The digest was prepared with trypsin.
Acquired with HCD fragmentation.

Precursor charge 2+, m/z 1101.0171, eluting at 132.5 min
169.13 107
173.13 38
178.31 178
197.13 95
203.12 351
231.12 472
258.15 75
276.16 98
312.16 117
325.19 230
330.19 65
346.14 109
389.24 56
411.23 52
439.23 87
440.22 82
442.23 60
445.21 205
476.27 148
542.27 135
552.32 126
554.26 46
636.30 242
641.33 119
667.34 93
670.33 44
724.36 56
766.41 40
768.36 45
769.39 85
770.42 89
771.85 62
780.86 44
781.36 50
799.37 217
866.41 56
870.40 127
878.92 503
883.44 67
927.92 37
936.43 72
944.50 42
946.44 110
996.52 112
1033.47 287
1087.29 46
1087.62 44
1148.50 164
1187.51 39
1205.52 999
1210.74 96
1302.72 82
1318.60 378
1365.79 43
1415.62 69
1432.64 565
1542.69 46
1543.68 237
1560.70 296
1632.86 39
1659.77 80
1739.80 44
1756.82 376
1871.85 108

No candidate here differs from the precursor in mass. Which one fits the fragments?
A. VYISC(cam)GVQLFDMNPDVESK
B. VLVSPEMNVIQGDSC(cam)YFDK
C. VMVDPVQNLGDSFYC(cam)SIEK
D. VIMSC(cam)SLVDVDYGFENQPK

VMVDPVQNLGDSFYC(cam)SIEK, candidate C.

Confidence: confident
Peak assignments: 169.13 (int PV-CO), 197.13 (int PV), 203.12 (a2), 231.12 (b2), 258.15 (y2-H2O), 276.16 (y2), 312.16 (int VDP), 325.19 (int PVQ), 330.19 (b3), 346.14 (int MVD), 389.24 (y3), 411.23 (int VDPV), 439.23 (int PVQN), 440.22 (int DPVQ), 445.21 (b4), 476.27 (y4), 542.27 (b5), 552.32 (int PVQNL), 636.30 (y5), 641.33 (b6), 769.39 (b7), 771.85 (y13-H2O++), 780.86 (y13++), 781.36 (y6-H2O), 799.37 (y6), 866.41 (b8-NH3), 870.40 (y15-NH3++), 878.92 (y15++), 883.44 (b8), 927.92 (y16-NH3++), 936.43 (y16++), 946.44 (y7), 996.52 (b9), 1033.47 (y8), 1148.50 (y9), 1187.51 (y10-H2O), 1205.52 (y10), 1318.60 (y11), 1415.62 (y12-NH3), 1432.64 (y12), 1542.69 (y13-H2O), 1543.68 (y13-NH3), 1560.70 (y13), 1659.77 (y14), 1739.80 (y15-NH3), 1756.82 (y15), 1871.85 (y16)